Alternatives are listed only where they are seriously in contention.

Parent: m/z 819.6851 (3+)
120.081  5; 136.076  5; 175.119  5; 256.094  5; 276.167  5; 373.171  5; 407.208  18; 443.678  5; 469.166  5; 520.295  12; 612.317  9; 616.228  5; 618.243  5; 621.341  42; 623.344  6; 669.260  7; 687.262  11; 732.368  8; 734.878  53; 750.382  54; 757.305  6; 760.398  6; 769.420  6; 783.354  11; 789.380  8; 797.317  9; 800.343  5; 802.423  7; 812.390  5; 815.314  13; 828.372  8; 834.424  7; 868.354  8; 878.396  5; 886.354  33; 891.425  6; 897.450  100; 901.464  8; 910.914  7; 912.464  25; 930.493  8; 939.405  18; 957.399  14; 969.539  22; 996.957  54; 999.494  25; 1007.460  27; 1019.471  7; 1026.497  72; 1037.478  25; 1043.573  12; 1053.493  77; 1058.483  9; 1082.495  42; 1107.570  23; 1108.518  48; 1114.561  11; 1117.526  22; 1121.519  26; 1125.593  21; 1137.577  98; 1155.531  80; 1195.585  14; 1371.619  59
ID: AEEGDGGAQAAESEEEFETLMTR
Match probability: 99%
Modified residues: none | Molecular formula: C99H153N27O44S | Monoisotopic mass: 2456.0285 Da | Precursor error: +2.0 ppm | Bond coverage: 15 of 22 | Precursor neutral mass: 2456.033 Da | Residues the ladder does not order: A1-G7, S13-E14
Explained peaks:
* 120.081 = F immonium
* 175.119 = y1
* 276.167 = y2
* 407.208 = y3
* 520.295 = y4
* 616.228 = b7
* 621.341 = y5
* 669.260 = b8-H2O
* 687.262 = b8
* 732.368 = y6-H2O
* 750.382 = y6
* 797.317 = b9-H2O
* 815.314 = b9
* 868.354 = b10-H2O
* 886.354 = b10
* 897.450 = y7
* 957.399 = b11
* 1026.497 = y8
* 1155.531 = y9
* 1371.619 = y11

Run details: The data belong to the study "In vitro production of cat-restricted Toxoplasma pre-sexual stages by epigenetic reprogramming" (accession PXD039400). Organisms in this study: Homo sapiens and Toxoplasma gondii RH. Conditions of this sample: strain: RH AP2XII-1 mAID / AP2XI-2 mAID; material: infected human foreskin fibroblast cells; genotype: AP2XII-1 and AP2XI-2 conditional double knockdown (auxin-inducible degron); treatment: indole-3-acetic acid (AP2 depletion); time: 48 h; medium: DMEM with 10% fetal bovine serum. The digesting enzyme was trypsin. Data were collected on Q Exactive HF.